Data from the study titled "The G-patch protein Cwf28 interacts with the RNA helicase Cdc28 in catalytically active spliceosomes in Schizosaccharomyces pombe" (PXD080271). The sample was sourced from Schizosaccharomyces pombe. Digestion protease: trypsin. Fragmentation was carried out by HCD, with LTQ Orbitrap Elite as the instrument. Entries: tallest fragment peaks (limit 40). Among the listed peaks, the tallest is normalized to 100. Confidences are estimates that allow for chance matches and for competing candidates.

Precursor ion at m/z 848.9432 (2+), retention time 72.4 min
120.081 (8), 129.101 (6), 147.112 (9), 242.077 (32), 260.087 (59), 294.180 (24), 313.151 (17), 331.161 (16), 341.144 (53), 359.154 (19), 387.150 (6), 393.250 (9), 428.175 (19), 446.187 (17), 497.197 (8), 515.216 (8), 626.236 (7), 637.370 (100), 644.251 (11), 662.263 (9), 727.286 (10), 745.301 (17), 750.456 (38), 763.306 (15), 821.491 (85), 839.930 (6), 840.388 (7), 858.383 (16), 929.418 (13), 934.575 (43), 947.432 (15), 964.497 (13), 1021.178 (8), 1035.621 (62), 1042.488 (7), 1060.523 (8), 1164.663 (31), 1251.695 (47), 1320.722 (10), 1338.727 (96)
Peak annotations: 120.081 -> Imm-F, 129.101 -> y1-H2O+, 147.112 -> y1+, 242.077 -> b3-H2O+, 260.087 -> b3+, 294.180 -> y2+, 331.161 -> a4+, 341.144 -> b4-H2O+, 359.154 -> b4+, 393.250 -> y3+, 428.175 -> b5-H2O+, 446.187 -> b5+, 637.370 -> y5+, 644.251 -> b7-H2O+, 662.263 -> b7+, 745.301 -> b8-H2O+, 750.456 -> y6+, 763.306 -> b8+, 821.491 -> y7+, 839.930 -> prec-H2O++, 858.383 -> b9-H2O+, 929.418 -> b10-H2O+, 934.575 -> y8+, 947.432 -> b10+, 1035.621 -> y9+, 1060.523 -> b11+, 1164.663 -> y10+, 1251.695 -> y11+, 1320.722 -> y12-H2O+, 1338.727 -> y12+
Candidate: DGSVSSETLALPFVFK (possible, 50%); DGSVSSETIALPFVFK (possible, 50%)
I/L variants: identical fragment masses.